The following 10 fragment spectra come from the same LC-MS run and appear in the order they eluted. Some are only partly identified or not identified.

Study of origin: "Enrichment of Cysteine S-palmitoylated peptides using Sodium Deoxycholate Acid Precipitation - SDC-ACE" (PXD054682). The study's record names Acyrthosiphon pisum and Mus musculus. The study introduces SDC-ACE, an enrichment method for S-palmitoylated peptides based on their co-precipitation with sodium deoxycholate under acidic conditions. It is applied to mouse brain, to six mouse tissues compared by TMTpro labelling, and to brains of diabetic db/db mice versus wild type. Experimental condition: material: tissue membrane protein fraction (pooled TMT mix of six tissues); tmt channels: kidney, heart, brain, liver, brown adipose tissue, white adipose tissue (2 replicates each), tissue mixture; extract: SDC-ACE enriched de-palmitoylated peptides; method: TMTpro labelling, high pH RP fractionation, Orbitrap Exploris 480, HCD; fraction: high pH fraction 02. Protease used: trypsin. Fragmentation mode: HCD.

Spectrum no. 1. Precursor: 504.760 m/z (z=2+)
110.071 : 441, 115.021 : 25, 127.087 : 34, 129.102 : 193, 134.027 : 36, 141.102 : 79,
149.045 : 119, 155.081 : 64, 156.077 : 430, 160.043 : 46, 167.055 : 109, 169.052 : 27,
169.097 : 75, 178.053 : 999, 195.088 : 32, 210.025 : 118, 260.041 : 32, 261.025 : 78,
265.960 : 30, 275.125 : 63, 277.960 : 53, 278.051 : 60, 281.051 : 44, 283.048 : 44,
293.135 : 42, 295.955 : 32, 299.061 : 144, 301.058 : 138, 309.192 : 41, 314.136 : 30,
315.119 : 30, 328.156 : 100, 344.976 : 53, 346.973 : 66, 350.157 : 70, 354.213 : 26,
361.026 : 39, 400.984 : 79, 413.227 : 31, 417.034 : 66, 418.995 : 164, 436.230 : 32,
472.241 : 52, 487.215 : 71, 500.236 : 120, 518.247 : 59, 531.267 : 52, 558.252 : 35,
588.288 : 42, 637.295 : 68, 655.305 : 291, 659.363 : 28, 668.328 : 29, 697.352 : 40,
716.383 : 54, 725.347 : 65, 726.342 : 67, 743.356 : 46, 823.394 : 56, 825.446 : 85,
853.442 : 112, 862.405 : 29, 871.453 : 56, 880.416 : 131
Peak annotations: 110.071 [imm(H)]; 156.077 [y1]; 169.097 [b2-NH3]; 275.125 [y2-H2O]; 293.135 [y2]; 328.156 [y6^2+]; 350.157 [y3]; 354.213 [b4]; 487.215 [y4]; 500.236 [internal PAHGH]; 531.267 [internal PAPAHG]; 558.252 [y5]; 655.305 [y6]; 659.363 [b7]; 716.383 [b8]; 726.342 [y7]; 823.394 [y8]; 825.446 [a9]; 853.442 [b9]; 880.416 [y9]
Shortlist:
#1 KGPAPAHGHH - 99%
Formula: C44H65N17O11; Intensity explained: 39%; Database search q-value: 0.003; Termini: one end was not made by the enzyme; Residues whose order the peaks leave open: none

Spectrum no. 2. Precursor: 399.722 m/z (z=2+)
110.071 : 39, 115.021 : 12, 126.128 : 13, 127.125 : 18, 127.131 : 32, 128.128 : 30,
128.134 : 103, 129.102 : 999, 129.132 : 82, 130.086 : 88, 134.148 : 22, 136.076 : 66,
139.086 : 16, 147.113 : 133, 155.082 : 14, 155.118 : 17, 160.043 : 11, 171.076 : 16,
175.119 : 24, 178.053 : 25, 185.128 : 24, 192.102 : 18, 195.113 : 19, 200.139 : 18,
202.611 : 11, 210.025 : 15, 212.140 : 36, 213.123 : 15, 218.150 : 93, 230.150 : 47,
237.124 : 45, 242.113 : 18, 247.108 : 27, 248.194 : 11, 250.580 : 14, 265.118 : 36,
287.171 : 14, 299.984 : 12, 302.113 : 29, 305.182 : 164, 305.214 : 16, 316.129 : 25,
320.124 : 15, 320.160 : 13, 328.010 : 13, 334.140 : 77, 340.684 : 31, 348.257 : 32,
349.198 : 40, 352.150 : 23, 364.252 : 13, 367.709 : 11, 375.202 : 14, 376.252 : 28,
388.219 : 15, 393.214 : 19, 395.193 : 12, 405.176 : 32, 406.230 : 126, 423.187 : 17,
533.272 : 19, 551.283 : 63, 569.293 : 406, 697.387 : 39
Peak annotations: 129.102 [y1-H2O]; 130.086 [y1-NH3]; 136.076 [imm(Y)]; 147.113 [y1]; 200.139 [y2-H2O]; 212.140 [b2-H2O]; 213.123 [b2-NH3]; 218.150 [y2]; 230.150 [b2]; 287.171 [y3-H2O]; 305.182 [y3]; 334.140 [internal YTS-H2O]; 340.684 [y6-NH3^2+]; 349.198 [y6^2+]; 352.150 [internal YTS]; 375.202 [b3-H2O]; 388.219 [y4-H2O]; 393.214 [b3]; 406.230 [y4]; 423.187 [internal YTSA]; 551.283 [y5-H2O]; 569.293 [y5]; 697.387 [y6]
Shortlist:
#1 TKYTSAK - 99%
Formula: C35H59N9O12; Intensity explained: 72%; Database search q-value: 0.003; Termini: one end was not made by the enzyme; Residues whose order the peaks leave open: none

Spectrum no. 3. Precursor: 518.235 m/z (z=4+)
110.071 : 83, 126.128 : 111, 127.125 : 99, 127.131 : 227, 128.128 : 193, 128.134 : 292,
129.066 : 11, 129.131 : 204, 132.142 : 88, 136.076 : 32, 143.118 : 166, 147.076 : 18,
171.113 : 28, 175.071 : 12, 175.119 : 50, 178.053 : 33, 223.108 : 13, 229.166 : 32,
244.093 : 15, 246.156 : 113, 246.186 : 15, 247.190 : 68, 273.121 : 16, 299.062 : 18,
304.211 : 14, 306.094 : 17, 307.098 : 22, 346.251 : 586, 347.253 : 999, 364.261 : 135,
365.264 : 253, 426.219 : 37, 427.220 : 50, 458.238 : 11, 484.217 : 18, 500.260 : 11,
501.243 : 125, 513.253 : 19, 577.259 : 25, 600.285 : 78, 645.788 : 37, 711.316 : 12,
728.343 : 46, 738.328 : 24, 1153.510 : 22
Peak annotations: 110.071 [imm(H)]; 136.076 [imm(Y)]; 143.118 [a2]; 171.113 [b2]; 175.119 [y1]; 426.219 [y4]; 513.253 [y5]; 577.259 [y12^2+]; 600.285 [y6]; 645.788 [y13^2+]; 711.316 [y7-NH3]; 728.343 [y7]; 738.328 [y15^2+]; 1153.510 [y12]
Shortlist:
#1 GLSSSYGQHGSGSHQSSGHGR - 90%
Formula: C82H124N32O32; Intensity explained: 15%; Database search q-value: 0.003; Termini: one end was not made by the enzyme; Residues whose order the peaks leave open: G1-L2, S3-Y6, G7-Q8, G10-H14, G18-G20

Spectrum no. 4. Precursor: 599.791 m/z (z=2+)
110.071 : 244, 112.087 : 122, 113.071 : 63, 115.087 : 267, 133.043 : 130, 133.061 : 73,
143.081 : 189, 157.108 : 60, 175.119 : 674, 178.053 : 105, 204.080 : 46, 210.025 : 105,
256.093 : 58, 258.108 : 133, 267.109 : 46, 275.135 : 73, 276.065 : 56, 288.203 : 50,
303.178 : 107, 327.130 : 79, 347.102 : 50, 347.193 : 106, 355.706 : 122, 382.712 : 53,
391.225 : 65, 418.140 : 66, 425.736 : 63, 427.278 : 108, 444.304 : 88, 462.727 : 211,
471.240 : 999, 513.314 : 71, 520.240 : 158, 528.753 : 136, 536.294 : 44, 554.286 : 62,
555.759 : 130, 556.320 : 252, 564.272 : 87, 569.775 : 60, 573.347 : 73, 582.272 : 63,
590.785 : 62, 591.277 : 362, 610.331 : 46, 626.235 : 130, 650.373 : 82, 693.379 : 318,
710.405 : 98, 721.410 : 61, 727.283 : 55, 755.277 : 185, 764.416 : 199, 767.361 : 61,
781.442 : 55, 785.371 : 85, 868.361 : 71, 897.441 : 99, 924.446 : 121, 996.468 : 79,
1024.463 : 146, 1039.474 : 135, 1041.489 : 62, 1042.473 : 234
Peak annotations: 110.071 [imm(H)]; 112.087 [imm(R-NH3)]; 115.087 [a2]; 133.043 [imm(C(cam))]; 143.081 [b2]; 157.108 [y1-H2O]; 175.119 [y1]; 258.108 [b3]; 267.109 [internal HE]; 276.065 [internal DC(cam)]; 347.102 [internal ADC(cam)]; 347.193 [y5-NH3^2+]; 355.706 [y5^2+]; 382.712 [y6-NH3^2+]; 391.225 [y6^2+]; 418.140 [b4]; 427.278 [y3-NH3]; 444.304 [y3]; 462.727 [y7-NH3^2+]; 471.240 [y7^2+]; 520.240 [y8-NH3^2+]; 528.753 [y8^2+]; 536.294 [internal HELR]; 555.759 [y9-NH3^2+]; 556.320 [y4-NH3]; 564.272 [y9^2+]; 573.347 [y4]; 590.785 [prec-H2O^2+]; 591.277 [prec-NH3^2+]; 626.235 [b6]; 693.379 [y5-NH3]; 710.405 [y5]; 727.283 [a7]; 755.277 [b7]; 764.416 [y6-NH3]; 781.442 [y6]; 868.361 [b8]; 924.446 [y7-NH3]; 996.468 [a9]; 1024.463 [b9]; 1039.474 [y8-NH3]
Shortlist:
#1 AADC(cam)AHELRR - 99%
Formula: C47H79N19O16S; Intensity explained: 79%; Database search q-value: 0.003; Termini: one end was not made by the enzyme; Residues whose order the peaks leave open: none

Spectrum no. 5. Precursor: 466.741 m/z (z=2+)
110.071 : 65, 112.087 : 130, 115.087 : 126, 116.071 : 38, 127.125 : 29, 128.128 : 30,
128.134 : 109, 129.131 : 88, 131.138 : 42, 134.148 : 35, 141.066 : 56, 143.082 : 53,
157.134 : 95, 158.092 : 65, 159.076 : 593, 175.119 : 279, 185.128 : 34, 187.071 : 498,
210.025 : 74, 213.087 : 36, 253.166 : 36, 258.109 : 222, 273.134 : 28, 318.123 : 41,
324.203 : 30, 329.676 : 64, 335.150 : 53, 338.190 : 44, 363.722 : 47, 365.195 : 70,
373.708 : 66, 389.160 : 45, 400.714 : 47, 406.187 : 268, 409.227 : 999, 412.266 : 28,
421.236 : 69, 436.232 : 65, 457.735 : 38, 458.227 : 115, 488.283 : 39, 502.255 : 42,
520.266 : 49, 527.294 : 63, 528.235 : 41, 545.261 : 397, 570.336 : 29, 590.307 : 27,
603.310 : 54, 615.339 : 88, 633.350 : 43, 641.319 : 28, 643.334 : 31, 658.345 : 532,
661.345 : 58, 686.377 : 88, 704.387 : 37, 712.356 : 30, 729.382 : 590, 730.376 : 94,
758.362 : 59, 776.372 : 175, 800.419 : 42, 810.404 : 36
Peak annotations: 112.087 [imm(R-NH3)]; 115.087 [internal AA-CO]; 143.082 [internal AA]; 157.134 [internal AL-CO]; 158.092 [y1-NH3]; 159.076 [a2]; 175.119 [y1]; 185.128 [internal AL]; 187.071 [b2]; 258.109 [b3]; 273.134 [y4-NH3^2+]; 318.123 [y2-NH3]; 329.676 [y5-NH3^2+]; 335.150 [y2]; 338.190 [y5^2+]; 365.195 [y6-NH3^2+]; 373.708 [y6^2+]; 389.160 [y3-NH3]; 400.714 [y7-NH3^2+]; 406.187 [y3]; 409.227 [y7^2+]; 412.266 [internal AALR]; 457.735 [prec-H2O^2+]; 458.227 [prec-NH3^2+]; 527.294 [b5]; 545.261 [y4-NH3]; 658.345 [y5-NH3]; 729.382 [y6-NH3]; 758.362 [b7]; 800.419 [y7-NH3]
Shortlist:
#1 DAALRAC(cam)R - 99%
Formula: C36H65N15O12S; Intensity explained: 76%; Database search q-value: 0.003; Termini: one end was not made by the enzyme; Residues whose order the peaks leave open: L4-R5

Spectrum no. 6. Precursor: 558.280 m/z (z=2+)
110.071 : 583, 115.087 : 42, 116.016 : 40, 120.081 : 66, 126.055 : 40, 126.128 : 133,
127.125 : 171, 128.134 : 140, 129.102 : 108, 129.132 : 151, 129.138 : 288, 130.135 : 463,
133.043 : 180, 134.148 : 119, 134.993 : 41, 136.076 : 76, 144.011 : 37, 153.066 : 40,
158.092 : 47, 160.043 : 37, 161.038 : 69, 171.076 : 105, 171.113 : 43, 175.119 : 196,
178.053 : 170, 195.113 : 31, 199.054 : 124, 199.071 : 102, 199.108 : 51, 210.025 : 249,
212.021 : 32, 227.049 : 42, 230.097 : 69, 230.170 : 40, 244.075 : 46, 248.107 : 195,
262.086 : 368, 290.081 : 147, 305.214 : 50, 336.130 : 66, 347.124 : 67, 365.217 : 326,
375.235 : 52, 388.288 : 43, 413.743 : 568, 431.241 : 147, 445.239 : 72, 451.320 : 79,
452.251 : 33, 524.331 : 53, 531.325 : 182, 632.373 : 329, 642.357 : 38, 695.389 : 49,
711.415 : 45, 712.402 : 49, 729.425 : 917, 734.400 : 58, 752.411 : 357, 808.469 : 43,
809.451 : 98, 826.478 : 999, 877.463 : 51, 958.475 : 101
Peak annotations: 133.043 [a1]; 158.092 [y1-NH3]; 171.113 [internal PT-CO]; 175.119 [y1]; 195.113 [internal PP]; 199.108 [internal PT]; 262.086 [a2]; 290.081 [b2]; 365.217 [y7^2+]; 375.235 [y3]; 413.743 [y8^2+]; 452.251 [internal PPTGV]; 531.325 [y5]; 632.373 [y6]; 711.415 [y7-H2O]; 712.402 [y7-NH3]; 729.425 [y7]; 808.469 [y8-H2O]; 809.451 [y8-NH3]; 826.478 [y8]
Shortlist:
#1 C(cam)EPPTGVSLR - 99%
Formula: C46H78N14O16S; Intensity explained: 48%; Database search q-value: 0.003; Termini: one end was not made by the enzyme; Residues whose order the peaks leave open: C1-E2, G6-V7, S8-L9

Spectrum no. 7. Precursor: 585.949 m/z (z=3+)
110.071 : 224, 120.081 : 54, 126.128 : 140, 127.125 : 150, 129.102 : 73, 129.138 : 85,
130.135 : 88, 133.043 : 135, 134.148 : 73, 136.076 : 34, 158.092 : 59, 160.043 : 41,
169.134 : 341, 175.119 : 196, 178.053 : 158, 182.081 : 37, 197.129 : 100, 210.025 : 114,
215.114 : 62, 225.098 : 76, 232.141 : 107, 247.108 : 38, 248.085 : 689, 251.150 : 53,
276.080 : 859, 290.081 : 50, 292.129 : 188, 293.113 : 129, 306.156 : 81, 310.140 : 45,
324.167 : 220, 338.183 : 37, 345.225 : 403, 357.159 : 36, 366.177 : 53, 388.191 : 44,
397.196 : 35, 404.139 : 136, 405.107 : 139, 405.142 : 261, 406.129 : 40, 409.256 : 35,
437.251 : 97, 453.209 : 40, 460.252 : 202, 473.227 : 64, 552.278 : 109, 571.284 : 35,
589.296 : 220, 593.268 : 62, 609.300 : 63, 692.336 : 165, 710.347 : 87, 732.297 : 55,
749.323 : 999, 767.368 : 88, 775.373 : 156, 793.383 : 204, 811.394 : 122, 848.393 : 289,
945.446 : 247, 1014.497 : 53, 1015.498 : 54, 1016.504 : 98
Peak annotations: 110.071 [imm(H)]; 133.043 [imm(C(cam))]; 158.092 [y1-NH3]; 169.134 [internal PV-CO]; 175.119 [y1]; 197.129 [internal PV]; 215.114 [y2-NH3]; 225.098 [internal SH]; 232.141 [y2]; 251.150 [internal HL]; 290.081 [internal C(cam)E]; 306.156 [b3-H2O]; 324.167 [b3]; 338.183 [internal SHL]; 345.225 [y3]; 357.159 [internal PVC(cam)]; 366.177 [internal HLD]; 397.196 [b8-H2O^2+]; 405.107 [internal C(cam)ED]; 409.256 [a4]; 437.251 [b4]; 453.209 [internal SHLD]; 460.252 [y4]; 473.227 [y8^2+]; 552.278 [b5]; 571.284 [y5-H2O]; 589.296 [y5]; 609.300 [b6]; 692.336 [b7-H2O]; 710.347 [b7]; 732.297 [y6-NH3]; 749.323 [y6]; 793.383 [b8-H2O]; 811.394 [b8]; 848.393 [y7]; 945.446 [y8]
Shortlist:
#1 VSHLDGTTPVC(cam)EDIGR - 99%
Formula: C72H118N22O27S; Intensity explained: 58%; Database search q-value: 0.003; Termini: one end was not made by the enzyme; Residues whose order the peaks leave open: V1-H3

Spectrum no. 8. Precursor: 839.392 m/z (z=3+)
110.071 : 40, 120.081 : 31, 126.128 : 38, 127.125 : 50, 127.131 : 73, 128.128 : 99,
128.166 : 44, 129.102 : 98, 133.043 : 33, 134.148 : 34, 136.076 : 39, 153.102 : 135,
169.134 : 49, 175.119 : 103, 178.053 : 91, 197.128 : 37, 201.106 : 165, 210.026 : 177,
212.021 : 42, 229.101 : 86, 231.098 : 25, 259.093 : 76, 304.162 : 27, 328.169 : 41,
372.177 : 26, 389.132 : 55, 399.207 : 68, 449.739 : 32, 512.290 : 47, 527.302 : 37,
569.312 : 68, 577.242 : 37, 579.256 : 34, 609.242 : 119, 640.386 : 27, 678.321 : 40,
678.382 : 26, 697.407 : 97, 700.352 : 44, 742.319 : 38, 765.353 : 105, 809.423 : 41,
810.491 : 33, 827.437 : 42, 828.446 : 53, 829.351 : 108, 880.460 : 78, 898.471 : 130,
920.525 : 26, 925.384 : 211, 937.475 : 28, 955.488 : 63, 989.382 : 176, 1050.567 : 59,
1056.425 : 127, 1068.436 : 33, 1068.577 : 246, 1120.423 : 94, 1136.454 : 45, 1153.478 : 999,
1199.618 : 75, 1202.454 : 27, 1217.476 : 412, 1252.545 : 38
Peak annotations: 133.043 [imm(C(cam))]; 136.076 [imm(Y)]; 175.119 [y1]; 231.098 [a2]; 259.093 [b2]; 304.162 [y2]; 328.169 [internal PVM]; 372.177 [b3]; 389.132 [internal PMC(cam)]; 399.207 [internal PVMA]; 449.739 [b8^2+]; 512.290 [internal PVMAL]; 569.312 [internal PVMALG]; 577.242 [y9-CH4SO^2+]; 579.256 [y4]; 609.242 [y9^2+]; 678.321 [y5-CH4SO]; 678.382 [b6-H2O]; 742.319 [y5]; 765.353 [y6-CH4SO]; 809.423 [b7-H2O]; 827.437 [b7]; 828.446 [b7 iso1]; 829.351 [y6]; 880.460 [b8-H2O]; 898.471 [b8]; 925.384 [y7-CH4SO]; 989.382 [y7]; 1050.567 [b10-H2O]; 1056.425 [y8-CH4SO]; 1068.577 [b10]; 1120.423 [y8]; 1153.478 [y9-CH4SO]; 1199.618 [b11]; 1217.476 [y9]; 1252.545 [y10-CH4SO]
Shortlist:
#1 EEIKPVMALGMVPMC(cam)SYQM(ox)ER with an M+1 precursor - 98%
Formula: C106H175N27O33S5; Intensity explained: 69%; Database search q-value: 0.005; Residues whose order the peaks leave open: K4-M7, L9-G10, Q18-M19

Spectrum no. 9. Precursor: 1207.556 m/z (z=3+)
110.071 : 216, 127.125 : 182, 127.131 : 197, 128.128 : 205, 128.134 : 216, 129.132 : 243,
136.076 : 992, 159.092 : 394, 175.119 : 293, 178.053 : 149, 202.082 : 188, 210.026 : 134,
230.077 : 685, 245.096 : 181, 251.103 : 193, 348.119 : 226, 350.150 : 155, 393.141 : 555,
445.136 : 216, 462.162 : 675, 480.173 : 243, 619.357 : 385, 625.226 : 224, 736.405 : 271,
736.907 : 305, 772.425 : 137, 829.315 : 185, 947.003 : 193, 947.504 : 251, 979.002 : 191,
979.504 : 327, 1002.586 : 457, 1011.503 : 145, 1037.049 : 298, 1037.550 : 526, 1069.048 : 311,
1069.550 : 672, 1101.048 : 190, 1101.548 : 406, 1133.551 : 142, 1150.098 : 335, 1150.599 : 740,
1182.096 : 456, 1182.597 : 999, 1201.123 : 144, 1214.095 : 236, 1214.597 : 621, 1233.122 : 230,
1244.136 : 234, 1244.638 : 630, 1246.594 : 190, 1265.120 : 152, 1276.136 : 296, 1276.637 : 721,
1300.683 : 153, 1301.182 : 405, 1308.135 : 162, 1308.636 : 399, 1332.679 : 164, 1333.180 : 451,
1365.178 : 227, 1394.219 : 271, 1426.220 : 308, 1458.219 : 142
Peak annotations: -
Shortlist: unknown

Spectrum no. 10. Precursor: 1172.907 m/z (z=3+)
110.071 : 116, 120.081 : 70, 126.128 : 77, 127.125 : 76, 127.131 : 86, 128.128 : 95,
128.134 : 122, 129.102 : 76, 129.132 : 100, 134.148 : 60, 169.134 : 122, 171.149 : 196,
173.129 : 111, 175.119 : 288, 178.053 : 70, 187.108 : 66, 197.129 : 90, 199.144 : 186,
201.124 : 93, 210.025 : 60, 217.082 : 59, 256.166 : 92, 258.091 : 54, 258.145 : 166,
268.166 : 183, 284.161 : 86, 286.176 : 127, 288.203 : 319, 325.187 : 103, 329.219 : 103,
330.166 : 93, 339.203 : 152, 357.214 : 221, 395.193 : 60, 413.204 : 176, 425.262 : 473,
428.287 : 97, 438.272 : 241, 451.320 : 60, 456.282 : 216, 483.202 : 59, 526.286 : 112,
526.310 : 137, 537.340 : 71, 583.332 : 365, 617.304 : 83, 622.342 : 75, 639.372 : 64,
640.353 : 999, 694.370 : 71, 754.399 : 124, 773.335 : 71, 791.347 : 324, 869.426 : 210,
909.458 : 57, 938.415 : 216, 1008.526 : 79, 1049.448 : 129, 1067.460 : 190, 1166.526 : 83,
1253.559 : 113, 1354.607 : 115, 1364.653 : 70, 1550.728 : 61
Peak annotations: 110.071 [imm(H)]; 120.081 [imm(F)]; 169.134 [internal VP-CO]; 171.149 [a2]; 173.129 [internal SI-CO]; 175.119 [y1]; 187.108 [internal VS]; 197.129 [internal VP]; 199.144 [b2]; 201.124 [internal SI]; 217.082 [internal SE]; 258.091 [internal PC(cam)]; 258.145 [internal SIG]; 268.166 [b3-H2O]; 284.161 [internal PVS]; 286.176 [b3]; 288.203 [y2]; 330.166 [internal SEL]; 357.214 [internal VSIG]; 413.204 [internal PVSE]; 425.262 [y3]; 428.287 [a5]; 438.272 [b5-H2O]; 456.282 [b5]; 483.202 [internal PC(cam)GPA]; 526.286 [internal PVSEL]; 526.310 [y4]; 537.340 [b6-H2O]; 583.332 [y5]; 622.342 [y6-H2O]; 639.372 [internal PVSELL]; 640.353 [y6]; 773.335 [y7-H2O]; 791.347 [y7]; 938.415 [y8]; 1049.448 [y9-H2O]; 1067.460 [y9]; 1166.526 [y10]; 1253.559 [y11]; 1354.607 [y12]; 1550.728 [y30-H2O^2+]
Shortlist:
#1 VVSIGVPVSELLDDPC(cam)GPAGSLTSVEFC(triox)GGTHLR - 40%